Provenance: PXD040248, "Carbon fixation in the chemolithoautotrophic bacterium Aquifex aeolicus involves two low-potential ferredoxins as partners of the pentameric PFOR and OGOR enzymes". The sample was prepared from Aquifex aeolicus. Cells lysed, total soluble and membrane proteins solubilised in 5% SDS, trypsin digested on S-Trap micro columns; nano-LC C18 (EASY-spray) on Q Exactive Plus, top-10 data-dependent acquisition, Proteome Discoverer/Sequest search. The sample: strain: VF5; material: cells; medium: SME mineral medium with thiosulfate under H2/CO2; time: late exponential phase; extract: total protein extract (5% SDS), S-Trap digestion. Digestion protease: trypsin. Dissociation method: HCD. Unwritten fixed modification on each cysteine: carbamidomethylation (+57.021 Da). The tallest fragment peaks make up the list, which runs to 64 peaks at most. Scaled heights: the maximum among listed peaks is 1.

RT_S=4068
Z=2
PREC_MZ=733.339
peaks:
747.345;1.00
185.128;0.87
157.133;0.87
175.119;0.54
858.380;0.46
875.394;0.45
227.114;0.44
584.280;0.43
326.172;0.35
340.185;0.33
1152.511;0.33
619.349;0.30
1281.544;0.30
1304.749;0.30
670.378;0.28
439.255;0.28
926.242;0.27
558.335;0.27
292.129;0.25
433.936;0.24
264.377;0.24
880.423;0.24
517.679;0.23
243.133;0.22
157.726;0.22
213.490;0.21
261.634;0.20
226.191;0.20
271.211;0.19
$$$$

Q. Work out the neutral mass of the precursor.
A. Computed: 1464.663 Da. Method: (m/z − 1.00728) × 2.

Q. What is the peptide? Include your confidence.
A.
1. ALENYQYSQAAHA (secure)

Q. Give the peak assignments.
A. 227.114 y2, 584.280 y6, 747.345 y7, 875.394 y8, 1152.511 y10, 1281.544 y11, 185.128 b2, 858.380 y8-NH3, 157.133 a2, 243.133 internal LE, 292.129 internal YQ

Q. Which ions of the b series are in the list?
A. b2.

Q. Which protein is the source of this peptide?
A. Valine--tRNA ligase (valS, O67411), residues 900 to 912.

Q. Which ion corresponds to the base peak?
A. The peak at m/z 747.345 is assigned to y7, which represents the last 7 residues (YSQAAHA), charge 1+.

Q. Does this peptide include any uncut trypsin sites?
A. No, none.